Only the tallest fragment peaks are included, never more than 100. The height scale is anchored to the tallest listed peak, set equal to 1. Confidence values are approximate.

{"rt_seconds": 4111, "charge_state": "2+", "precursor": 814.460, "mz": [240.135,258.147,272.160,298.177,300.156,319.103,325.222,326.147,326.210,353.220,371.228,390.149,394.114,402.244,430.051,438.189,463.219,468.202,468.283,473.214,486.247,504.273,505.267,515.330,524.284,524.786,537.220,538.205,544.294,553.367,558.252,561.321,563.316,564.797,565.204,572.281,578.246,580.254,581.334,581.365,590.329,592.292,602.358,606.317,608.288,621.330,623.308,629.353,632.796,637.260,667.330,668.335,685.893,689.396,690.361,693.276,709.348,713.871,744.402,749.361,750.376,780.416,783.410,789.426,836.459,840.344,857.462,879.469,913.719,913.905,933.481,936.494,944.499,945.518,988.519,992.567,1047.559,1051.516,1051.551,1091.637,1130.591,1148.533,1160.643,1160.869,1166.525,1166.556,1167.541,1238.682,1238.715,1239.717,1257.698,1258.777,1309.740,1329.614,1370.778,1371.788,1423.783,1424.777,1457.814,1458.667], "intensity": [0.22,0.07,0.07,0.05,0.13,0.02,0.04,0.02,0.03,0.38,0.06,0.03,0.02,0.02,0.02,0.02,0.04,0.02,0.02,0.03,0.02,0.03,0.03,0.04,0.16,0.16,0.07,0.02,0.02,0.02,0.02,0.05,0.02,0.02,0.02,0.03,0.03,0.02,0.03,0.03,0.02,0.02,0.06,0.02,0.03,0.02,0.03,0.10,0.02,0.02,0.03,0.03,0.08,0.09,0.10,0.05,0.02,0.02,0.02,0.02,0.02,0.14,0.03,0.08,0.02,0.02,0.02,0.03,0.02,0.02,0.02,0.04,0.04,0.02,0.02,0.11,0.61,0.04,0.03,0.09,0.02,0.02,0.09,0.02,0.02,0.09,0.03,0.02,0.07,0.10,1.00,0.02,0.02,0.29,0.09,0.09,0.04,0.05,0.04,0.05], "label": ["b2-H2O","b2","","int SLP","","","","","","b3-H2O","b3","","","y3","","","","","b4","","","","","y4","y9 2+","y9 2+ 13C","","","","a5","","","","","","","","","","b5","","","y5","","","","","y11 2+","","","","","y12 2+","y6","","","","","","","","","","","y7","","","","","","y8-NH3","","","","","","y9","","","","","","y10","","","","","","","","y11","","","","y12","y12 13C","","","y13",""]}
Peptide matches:
1. (+57.02)-ISLPLPNFSSLNLR: 85%
Formula: C74H122N20O21; Monoisotopic mass: 1626.9093 Da; Matched intensity: 54%; Stretches of unproven order: P6-N7, N12-R14

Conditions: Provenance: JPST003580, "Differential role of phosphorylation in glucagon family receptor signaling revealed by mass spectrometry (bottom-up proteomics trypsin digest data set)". The specimen is from Homo sapiens. Experimental condition: strain: FreeStyle 293-F; material: cells; treatment: vehicle (DMSO); time: 10 min. The peptides result from digestion with trypsin.